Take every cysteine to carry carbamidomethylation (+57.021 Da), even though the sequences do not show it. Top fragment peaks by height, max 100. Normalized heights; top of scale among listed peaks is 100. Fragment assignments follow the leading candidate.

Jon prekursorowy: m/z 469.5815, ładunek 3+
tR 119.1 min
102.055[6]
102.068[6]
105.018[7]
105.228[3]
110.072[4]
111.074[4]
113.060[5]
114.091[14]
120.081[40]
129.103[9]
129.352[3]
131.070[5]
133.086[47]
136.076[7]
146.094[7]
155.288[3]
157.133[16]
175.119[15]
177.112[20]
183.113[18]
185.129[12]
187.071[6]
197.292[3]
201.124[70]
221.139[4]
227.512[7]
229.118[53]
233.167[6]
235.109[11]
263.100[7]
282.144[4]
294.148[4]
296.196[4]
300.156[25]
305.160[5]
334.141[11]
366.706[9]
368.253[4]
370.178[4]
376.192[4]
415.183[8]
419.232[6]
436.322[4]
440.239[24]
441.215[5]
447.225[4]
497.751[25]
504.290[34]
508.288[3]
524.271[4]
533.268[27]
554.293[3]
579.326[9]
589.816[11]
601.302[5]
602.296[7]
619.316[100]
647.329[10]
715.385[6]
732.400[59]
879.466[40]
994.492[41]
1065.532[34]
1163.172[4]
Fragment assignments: 175.119 y1+, 504.290 y4+, 619.316 y5+, 732.400 y6+, 366.706 y6++, 879.466 y7+, 440.239 y7++, 994.492 y8+, 497.751 y8++, 1065.532 y9+, 533.268 y9++, 589.816 y10++, 647.329 y11++, 229.118 b2+, 601.302 y5-H2O+, 602.296 y5-NH3+, 524.271 y9-H2O++, 201.124 a2+, 157.133 internal LA-CO, 185.129 internal LA, 187.071 internal AD, 300.156 internal DLA, 334.141 internal ADF, 415.183 internal DLAD, 447.225 internal LADF, 120.081 immonium F
Candidates, best first:
1) LDLADFIDSNKR | confident
Modifications: none | Theoretical neutral mass: 1405.7201 Da | Error: +1.8 ppm | Cleavages seen: 9 of 11 | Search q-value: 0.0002 | Residues whose order the peaks leave open: S9-K11

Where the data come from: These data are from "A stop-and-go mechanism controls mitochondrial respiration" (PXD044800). Sample origin: Saccharomyces cerevisiae. Experimental condition: material: mitochondria. Proteins were cut into peptides with trypsin. The measurements were made on Orbitrap Exploris 480.